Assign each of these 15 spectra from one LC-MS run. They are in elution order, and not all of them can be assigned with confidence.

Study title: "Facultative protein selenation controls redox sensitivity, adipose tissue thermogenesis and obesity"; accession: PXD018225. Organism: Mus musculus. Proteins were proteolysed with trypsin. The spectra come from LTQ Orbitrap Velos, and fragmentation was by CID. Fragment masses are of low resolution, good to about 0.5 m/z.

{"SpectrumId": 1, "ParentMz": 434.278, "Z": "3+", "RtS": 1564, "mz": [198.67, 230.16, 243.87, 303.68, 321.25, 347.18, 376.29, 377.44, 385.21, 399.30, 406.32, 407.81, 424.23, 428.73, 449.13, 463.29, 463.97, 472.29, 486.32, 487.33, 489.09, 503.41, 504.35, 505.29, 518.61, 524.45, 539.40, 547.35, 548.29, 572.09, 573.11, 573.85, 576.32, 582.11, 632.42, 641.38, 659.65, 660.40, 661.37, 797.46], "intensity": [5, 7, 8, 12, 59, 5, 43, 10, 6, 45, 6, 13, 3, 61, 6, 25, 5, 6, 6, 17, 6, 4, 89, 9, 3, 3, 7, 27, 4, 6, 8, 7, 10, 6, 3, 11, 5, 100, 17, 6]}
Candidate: [+229.1629]-GFLLHQK[+229.1629] (confidence 95%)
Bond coverage: 4 of 6
Marked peaks: y1 at 376.29, y2 at 504.35, y3 at 641.38, y3 2+ at 321.25, b3 at 547.35, b4 at 660.40, b5 at 797.46, b5 2+ at 399.30, b6 2+ at 463.29, y2-H2O at 486.32, y2-NH3 at 487.33, a2 at 406.32, y1 13C at 377.44, y2 13C at 505.29, b3 13C at 548.29, b4 13C at 661.37

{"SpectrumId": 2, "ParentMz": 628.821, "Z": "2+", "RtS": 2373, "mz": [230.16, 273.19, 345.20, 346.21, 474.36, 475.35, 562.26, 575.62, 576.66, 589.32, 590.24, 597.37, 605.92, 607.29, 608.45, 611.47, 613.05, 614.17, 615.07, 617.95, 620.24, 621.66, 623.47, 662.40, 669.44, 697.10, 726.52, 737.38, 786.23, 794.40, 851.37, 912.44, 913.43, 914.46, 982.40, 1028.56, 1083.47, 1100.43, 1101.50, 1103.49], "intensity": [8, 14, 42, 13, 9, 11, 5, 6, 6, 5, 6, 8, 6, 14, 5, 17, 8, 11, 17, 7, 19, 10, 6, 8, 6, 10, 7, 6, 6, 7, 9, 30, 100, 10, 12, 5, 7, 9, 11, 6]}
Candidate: [+229.1629]-DPFFGGMTR (confidence 90%)
Bond coverage: 2 of 8
Marked peaks: y8 at 912.44, b1 at 345.20, b3 at 589.32

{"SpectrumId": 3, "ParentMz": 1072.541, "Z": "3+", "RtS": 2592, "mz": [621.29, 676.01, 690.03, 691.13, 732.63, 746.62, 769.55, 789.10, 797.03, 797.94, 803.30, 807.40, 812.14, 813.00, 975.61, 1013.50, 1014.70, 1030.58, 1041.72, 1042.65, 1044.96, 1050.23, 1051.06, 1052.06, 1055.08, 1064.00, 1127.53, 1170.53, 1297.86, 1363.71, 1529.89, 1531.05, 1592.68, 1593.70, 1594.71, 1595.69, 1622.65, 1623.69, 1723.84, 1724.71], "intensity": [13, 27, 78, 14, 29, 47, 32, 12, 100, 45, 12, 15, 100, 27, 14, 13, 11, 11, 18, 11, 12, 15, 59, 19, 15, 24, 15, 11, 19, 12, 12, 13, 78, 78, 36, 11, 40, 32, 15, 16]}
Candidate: [+229.1629]-SNQLFNGHGGHIMPPTQSQFGEMGGK[+229.1629] with an M+1 precursor (confidence 65%); or [+229.1629]-SDQLFNGHGGHIMPPTQSQFGEMGGK[+229.1629] (confidence 25%)
Marked peaks (first sequence): y4 at 621.29, y6 at 807.40, y13 at 1592.68, y13 2+ at 797.03, y14 at 1723.84, y18 2+ at 1044.96, b8 at 1127.53, b11 2+ at 690.03, b12 2+ at 746.62, b13 at 1622.65, b13 2+ at 812.14, b22 2+ at 1297.86, y13 13C at 1593.70, b13 13C at 1623.69, y14 13C at 1724.71

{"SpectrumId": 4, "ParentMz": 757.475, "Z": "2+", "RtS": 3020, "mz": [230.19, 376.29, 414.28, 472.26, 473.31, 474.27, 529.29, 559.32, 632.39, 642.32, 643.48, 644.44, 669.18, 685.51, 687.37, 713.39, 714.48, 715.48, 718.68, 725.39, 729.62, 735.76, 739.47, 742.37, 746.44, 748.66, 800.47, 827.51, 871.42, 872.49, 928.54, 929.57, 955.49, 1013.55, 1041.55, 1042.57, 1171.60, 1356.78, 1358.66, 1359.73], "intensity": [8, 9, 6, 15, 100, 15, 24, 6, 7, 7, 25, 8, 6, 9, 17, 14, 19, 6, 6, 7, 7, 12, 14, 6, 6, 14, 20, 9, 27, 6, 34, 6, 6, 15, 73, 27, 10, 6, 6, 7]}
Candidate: [+229.1629]-LESQLAGIPK[+229.1629] (confidence 99%)
Bond coverage: 9 of 9
Marked peaks: y1 at 376.29, y2 at 473.31, y4 at 643.48, y5 at 714.48, y6 at 827.51, y6 2+ at 414.28, y7 at 955.49, y9 at 1171.60, b2 at 472.26, b3 at 559.32, b4 at 687.37, b5 at 800.47, b6 at 871.42, b7 at 928.54, b8 at 1041.55, a8 at 1013.55, precursor-H2O 2+ at 748.66, y2 13C at 474.27, y4 13C at 644.44, y5 13C at 715.48, b6 13C at 872.49, b7 13C at 929.57

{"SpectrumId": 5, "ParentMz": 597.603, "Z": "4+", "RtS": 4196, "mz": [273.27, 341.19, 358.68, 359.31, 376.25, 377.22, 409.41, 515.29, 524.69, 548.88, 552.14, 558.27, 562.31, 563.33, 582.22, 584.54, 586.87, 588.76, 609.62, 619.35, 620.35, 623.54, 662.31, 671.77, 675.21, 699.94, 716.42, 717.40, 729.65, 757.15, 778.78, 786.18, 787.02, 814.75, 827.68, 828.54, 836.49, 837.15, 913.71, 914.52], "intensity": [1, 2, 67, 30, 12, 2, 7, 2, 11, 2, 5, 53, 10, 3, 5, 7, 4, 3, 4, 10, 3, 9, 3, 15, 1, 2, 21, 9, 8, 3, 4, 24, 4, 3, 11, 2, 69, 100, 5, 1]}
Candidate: [+229.1629]-K[+229.1629]ELDSITPDITPGWK[+229.1629] (confidence 99%)
Bond coverage: 7 of 14
Marked peaks: y1 at 376.25, y2 at 562.31, y3 at 619.35, y5 2+ at 409.41, b7 2+ at 623.54, b8 2+ at 671.77, b9 2+ at 729.65, b10 2+ at 786.18, b2 2+ or y4 2+ at 358.68, y4 or b2 at 716.42, b11-H2O 2+ or y13-H2O 2+ at 827.68, y13 2+ or b11 2+ at 836.49, y1 13C at 377.22, y2 13C at 563.33, y3 13C at 620.35

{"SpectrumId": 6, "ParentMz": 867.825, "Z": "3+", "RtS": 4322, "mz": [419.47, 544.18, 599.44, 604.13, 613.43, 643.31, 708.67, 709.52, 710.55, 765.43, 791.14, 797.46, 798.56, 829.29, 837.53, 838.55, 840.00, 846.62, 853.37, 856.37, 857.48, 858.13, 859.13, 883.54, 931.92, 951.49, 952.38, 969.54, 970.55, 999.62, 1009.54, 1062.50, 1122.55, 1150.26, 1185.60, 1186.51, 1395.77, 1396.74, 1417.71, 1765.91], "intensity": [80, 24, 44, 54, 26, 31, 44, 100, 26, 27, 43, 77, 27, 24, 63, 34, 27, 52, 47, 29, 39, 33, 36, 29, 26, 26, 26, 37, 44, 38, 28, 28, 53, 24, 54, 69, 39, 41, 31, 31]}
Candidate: [+229.1629]-SPQTPSQMVPLPSANPPGPLK[+229.1629] (confidence 90%)
Bond coverage: 5 of 20
Marked peaks: y6 at 837.53, y6 2+ at 419.47, y7 at 951.49, y10 2+ at 604.13, y12 2+ at 708.67, b4 at 643.31, b9 at 1185.60, b11 at 1395.77, b18-H2O 2+ at 999.62, y16 2+ or b16 2+ at 931.92, y6 13C at 838.55, b11 13C at 1396.74

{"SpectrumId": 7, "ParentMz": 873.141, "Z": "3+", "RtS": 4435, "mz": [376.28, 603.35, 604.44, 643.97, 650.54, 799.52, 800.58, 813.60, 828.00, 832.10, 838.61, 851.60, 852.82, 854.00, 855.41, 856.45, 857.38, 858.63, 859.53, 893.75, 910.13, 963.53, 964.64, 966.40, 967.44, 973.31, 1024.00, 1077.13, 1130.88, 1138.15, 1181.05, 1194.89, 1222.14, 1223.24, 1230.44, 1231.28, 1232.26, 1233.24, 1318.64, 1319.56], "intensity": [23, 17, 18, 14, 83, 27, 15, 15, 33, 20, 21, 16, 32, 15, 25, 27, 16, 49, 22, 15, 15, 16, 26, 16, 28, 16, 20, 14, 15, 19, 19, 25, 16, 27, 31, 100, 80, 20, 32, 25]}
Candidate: [+229.1629]-NC[+125.0477]FLC[+125.0477]ATVTTERPVQVK[+229.1629] (confidence 90%)
Bond coverage: 6 of 16
Marked peaks: y1 at 376.28, y3 at 603.35, y5 at 799.52, y9 2+ at 643.97, y13 2+ at 893.75, y15 2+ at 1024.00, b12 2+ at 910.13, b11 2+ or b4 at 832.10, y5 13C at 800.58

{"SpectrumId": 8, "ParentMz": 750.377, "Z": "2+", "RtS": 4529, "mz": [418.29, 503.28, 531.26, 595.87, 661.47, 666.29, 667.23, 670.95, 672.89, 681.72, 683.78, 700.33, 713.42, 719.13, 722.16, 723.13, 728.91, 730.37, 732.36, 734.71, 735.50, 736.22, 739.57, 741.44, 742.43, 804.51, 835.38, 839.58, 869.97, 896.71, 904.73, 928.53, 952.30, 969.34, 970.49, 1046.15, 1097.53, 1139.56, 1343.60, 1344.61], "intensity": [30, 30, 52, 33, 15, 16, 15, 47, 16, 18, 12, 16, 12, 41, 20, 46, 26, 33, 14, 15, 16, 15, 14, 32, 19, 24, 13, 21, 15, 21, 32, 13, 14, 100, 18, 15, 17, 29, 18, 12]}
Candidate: [+229.1629]-MGIPIC[+125.0477]GAC[+125.0477]R (confidence 99%)
Bond coverage: 4 of 9
Marked peaks: y7 at 969.34, y9 at 1139.56, b2 at 418.29, b8 at 1097.53, y7-NH3 at 952.30, a3 at 503.28, a5 at 713.42, y4 or b3 at 531.26, y7 13C at 970.49

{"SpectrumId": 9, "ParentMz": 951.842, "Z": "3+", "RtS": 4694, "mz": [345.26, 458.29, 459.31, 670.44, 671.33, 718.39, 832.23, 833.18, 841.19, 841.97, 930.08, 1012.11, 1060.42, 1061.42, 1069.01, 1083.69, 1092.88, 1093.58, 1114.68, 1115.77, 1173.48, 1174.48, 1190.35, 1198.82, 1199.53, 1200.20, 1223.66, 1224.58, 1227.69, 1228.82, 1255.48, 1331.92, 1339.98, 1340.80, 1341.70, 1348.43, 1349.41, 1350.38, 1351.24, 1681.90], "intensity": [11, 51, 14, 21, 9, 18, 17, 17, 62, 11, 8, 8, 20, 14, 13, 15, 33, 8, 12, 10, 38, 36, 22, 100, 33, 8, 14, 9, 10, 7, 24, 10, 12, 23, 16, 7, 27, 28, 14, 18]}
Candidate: [+229.1629]-DLMENC[+125.0477]IPNNQLSK[+229.1629]PDALVR (confidence 99%)
Bond coverage: 8 of 19
Marked peaks: y6 at 670.44, y8 at 1114.68, y9 at 1227.69, y13 2+ at 841.19, y16 2+ at 1069.01, y19 2+ at 1255.48, b1 at 345.26, b4 at 718.39, b6 at 1060.42, b7 at 1173.48, b14 2+ at 1092.88, b19 2+ at 1339.98, b14-H2O 2+ at 1083.69, y4 or b2 at 458.29, y18 2+ or b16 2+ at 1198.82, y6 13C at 671.33, b6 13C at 1061.42, y8 13C at 1115.77, y9 13C at 1228.82

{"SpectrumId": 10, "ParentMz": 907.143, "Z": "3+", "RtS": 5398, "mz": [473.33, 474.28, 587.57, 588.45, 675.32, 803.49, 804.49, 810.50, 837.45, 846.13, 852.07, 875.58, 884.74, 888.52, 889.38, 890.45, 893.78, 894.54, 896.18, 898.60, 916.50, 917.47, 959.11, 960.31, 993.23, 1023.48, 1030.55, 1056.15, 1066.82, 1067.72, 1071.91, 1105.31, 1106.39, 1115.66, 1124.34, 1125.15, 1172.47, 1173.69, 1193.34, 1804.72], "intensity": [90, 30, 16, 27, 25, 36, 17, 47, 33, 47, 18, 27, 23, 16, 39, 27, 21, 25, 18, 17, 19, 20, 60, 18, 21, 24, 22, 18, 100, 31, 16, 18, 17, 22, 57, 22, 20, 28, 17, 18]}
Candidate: [+229.1629]-AVSVSTDPSGC[+125.0477]NFAILQSDPK[+229.1629] (confidence 90%)
Bond coverage: 9 of 20
Marked peaks: y2 at 473.33, y3 at 588.45, y4 at 675.32, y5 at 803.49, y6 at 916.50, b7 at 889.38, b13 2+ at 810.50, b14 2+ at 846.13, b16 2+ at 959.11, b17 2+ at 1023.48, b18 2+ at 1066.82, b19 2+ at 1124.34, b20 2+ at 1172.47, y6-H2O at 898.60, b15-H2O 2+ at 893.78, y2 13C at 474.28, y5 13C at 804.49, b7 13C at 890.45

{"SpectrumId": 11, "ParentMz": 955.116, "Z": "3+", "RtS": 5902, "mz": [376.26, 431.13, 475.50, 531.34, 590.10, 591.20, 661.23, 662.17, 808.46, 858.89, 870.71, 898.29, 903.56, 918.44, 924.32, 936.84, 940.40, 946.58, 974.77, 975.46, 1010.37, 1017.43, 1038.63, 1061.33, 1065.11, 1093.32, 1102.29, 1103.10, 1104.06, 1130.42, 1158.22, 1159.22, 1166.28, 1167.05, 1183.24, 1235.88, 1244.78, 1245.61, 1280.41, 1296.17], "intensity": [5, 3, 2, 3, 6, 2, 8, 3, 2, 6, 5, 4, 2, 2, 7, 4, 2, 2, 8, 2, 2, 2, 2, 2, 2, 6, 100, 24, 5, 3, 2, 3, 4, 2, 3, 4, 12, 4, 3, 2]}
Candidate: [+42.0106]-MMC[+125.0477]GAPSATMPATAETQEVADQVK[+229.1629] (confidence 90%)
Bond coverage: 7 of 23
Marked peaks: y1 at 376.26, y2 at 475.50, y16 2+ at 974.77, y19 2+ at 1102.29, y21 2+ at 1166.28, y22 2+ at 1280.41, b4 at 590.10, b5 at 661.23, b23 2+ at 1244.78, b8-H2O at 898.29, b10-H2O at 1130.42, b4 13C at 591.20, b5 13C at 662.17

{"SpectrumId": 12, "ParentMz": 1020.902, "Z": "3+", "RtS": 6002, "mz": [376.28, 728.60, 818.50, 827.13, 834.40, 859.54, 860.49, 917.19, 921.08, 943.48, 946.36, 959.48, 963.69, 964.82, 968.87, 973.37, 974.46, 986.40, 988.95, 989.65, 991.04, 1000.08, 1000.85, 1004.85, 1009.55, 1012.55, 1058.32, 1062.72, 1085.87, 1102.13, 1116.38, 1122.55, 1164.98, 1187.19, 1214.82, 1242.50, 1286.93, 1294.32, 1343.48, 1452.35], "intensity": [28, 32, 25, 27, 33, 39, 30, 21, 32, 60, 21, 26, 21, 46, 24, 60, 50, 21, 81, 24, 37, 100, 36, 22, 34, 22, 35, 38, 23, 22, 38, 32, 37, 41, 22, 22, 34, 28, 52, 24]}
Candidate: [+229.1629]-RGLFGVPELSTPEGFQVAQEEALK[+229.1629] (confidence 90%)
Bond coverage: 7 of 23
Marked peaks: y1 at 376.28, y5 at 818.50, y6 at 946.36, y8 at 1116.38, y16 2+ at 988.95, b6 at 859.54, b8 at 1085.87, b16 2+ at 973.37, b18 2+ at 1058.32, b19 2+ at 1122.55, b22 2+ at 1286.93, b23 2+ at 1343.48, b21-H2O 2+ or b21-NH3 2+ at 1242.50

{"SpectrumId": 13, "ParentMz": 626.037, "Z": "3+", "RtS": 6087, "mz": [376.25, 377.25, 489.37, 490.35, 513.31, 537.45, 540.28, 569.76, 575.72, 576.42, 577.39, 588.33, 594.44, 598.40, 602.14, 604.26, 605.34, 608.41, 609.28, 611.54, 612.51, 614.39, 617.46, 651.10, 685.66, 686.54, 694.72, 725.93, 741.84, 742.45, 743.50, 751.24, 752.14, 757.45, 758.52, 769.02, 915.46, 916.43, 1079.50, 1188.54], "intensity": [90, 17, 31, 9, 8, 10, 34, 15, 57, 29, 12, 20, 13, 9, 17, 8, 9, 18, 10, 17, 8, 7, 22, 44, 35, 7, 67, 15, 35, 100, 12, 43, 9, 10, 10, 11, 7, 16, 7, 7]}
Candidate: [+229.1629]-IMVALGEEDLSIK[+229.1629] (confidence 90%)
Bond coverage: 5 of 12
Marked peaks: y1 at 376.25, y2 at 489.37, y3 at 576.42, b5 at 757.45, b9 2+ at 594.44, b10 2+ at 651.10, b11 2+ at 694.72, b12 2+ at 751.24, y12-H2O 2+ at 758.52, b11-H2O 2+ at 685.66, b12-H2O 2+ at 741.84, y1 13C at 377.25, y2 13C at 490.35, y3 13C at 577.39

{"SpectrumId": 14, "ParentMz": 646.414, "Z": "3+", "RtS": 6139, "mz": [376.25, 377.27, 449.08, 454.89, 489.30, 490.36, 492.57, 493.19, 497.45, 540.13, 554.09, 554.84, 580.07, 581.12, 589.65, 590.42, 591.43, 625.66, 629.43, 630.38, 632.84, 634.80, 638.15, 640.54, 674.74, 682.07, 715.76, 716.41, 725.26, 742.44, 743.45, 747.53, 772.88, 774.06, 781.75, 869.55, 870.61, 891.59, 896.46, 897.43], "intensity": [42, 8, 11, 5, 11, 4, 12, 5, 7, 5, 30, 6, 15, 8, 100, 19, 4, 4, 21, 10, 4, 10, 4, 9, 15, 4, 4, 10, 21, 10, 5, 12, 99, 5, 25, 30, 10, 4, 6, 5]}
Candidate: [+229.1629]-LSPIQAGPLALGTLK[+229.1629] (confidence 90%)
Bond coverage: 7 of 14
Marked peaks: y1 at 376.25, y2 at 489.30, b7 at 896.46, b7 2+ at 449.08, b8 2+ at 497.45, b9 2+ at 554.09, b10 2+ at 589.65, b12 2+ at 674.74, b13 2+ at 725.26, b14 2+ at 781.75, y4-H2O at 629.43, y5-H2O at 742.44, b14-H2O 2+ at 772.88, y1 13C at 377.27, y2 13C at 490.36, y4-H2O 13C at 630.38

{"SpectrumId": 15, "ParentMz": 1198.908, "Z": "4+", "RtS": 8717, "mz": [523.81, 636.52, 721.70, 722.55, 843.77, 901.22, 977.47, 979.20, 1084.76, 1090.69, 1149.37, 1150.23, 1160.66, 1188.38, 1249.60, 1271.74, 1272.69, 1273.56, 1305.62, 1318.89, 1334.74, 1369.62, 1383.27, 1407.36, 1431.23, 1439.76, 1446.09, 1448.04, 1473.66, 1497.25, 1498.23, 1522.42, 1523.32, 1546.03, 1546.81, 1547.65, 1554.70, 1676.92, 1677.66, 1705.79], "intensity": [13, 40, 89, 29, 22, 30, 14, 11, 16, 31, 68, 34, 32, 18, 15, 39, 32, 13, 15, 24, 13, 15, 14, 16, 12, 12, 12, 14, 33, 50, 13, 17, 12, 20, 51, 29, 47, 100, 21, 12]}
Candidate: [+229.1629]-C[+125.0477]SEGVFLLTTTPRPVIVEPLEQLDDEDGLPEK[+229.1629]LAQK[+229.1629] (confidence 90%)
Bond coverage: 12 of 35
Marked peaks: y5 2+ at 523.81, y7 at 1271.74, y7 2+ at 636.52, y9 2+ at 721.70, y11 2+ at 843.77, y12 2+ at 901.22, y35 3+ at 1446.09, b6 at 977.47, b7 at 1090.69, b17 2+ at 1084.76, b18 2+ at 1149.37, b21 2+ at 1318.89, b23 2+ at 1439.76, b24 2+ at 1497.25, b25 2+ at 1554.70, y7 13C at 1272.69